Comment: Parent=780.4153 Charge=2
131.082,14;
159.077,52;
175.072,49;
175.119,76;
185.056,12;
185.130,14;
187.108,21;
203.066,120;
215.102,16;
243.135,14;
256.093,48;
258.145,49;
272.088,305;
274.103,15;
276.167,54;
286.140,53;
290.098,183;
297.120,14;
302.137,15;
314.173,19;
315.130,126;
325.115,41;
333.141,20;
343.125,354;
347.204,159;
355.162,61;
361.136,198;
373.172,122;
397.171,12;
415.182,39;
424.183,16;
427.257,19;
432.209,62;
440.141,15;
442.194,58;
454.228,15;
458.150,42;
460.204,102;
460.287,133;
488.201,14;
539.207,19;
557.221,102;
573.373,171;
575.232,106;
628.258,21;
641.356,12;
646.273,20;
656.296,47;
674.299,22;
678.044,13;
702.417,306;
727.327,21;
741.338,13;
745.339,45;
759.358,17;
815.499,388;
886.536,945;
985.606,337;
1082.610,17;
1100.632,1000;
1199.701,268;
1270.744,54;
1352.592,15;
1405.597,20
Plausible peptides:
1. SDSAVDVAIEILATR (99%)
Mods: none
Molecular formula: C66H114N18O25
Calculated mass: 1558.8203 Da
Intensity explained: 91%
Bonds covered: 13 of 14
Observed mass: 1558.816 Da
Explained peaks: 175.119 y(1), 276.167 y(2), 347.204 y(3), 460.287 y(4), 573.373 y(5), 702.417 y(6), 815.499 y(7), 886.536 y(8), 985.606 y(9), 1100.632 y(10), 1199.701 y(11), 1270.744 y(12), 203.066 b(2), 290.098 b(3), 361.136 b(4), 460.204 b(5), 575.232 b(6), 674.299 b(7), 745.339 b(8), 185.056 b(2)-H2O, 272.088 b(3)-H2O, 343.125 b(4)-H2O, 442.194 b(5)-H2O, 557.221 b(6)-H2O, 656.296 b(7)-H2O, 727.327 b(8)-H2O, 175.072 a(2), 333.141 a(4), 432.209 a(5), 131.082 internal SA-CO, 159.077 internal SA, 185.130 internal AI, 187.108 internal VD-CO, 215.102 internal VD, 243.135 internal IE, 256.093 internal DSA-H2O, 258.145 internal SAV, 274.103 internal DSA, 286.140 internal AVD, 314.173 internal VDV, 373.172 internal DSAV, 427.257 internal AIEI

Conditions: The origin of the sample is Homo sapiens. Ions fragmented via HCD.